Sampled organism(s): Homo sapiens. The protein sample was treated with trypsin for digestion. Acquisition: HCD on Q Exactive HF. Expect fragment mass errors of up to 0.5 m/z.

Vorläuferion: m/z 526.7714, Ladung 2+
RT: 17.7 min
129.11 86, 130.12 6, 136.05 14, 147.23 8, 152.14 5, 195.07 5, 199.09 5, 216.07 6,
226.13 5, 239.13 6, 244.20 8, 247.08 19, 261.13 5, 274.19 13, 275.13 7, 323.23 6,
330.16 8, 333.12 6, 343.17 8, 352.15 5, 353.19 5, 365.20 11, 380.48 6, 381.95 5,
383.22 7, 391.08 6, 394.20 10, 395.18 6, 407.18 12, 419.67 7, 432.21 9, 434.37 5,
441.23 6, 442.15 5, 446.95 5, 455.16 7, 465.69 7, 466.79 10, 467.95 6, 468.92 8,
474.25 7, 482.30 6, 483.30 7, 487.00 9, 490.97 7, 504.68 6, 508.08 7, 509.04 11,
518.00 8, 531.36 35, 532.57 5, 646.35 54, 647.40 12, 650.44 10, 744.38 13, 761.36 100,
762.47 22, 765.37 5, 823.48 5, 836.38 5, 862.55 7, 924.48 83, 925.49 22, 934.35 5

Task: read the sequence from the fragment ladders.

Precursor: m/z 526.7714; charge: 2+; neutral mass: 1051.528 Da.

y ladder, starting at 19.018 for water plus a proton, read from the C-terminus:
y1 147.23: +128.21 = K/Q
y(n) 531.36: +384.13 = residues left unassigned
y(n) 761.36: +230.00 = possibly D + D, or E + T, or M + V (order not shown)
y(n) 924.48: +163.12 = Y
What remains between the final y ion and the whole peptide (MH+)? 128.06 = K/Q

Putting the steps together: (K/Q)Y(230.00 Da)(384.13 Da)(K/Q). This is not a full sequence.

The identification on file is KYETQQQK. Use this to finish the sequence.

ET accounts for the 230.00 gap (calc. 230.090).
QQQ accounts for the 384.13 gap (calc. 384.176).
Its calculated mass is 1051.530 Da, and the precursor gives 1051.528.

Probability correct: 99%
Fragment annotation: 761.36 (y6), 129.11 (y1-H2O), 924.48 (y7), 531.36 (y4), 925.49 (y7 isotope), 762.47 (y6 isotope), 136.05 (Imm-Y), 274.19 (b2-H2O), 744.38 (y6-NH3), 650.44 (b5), 147.23 (y1)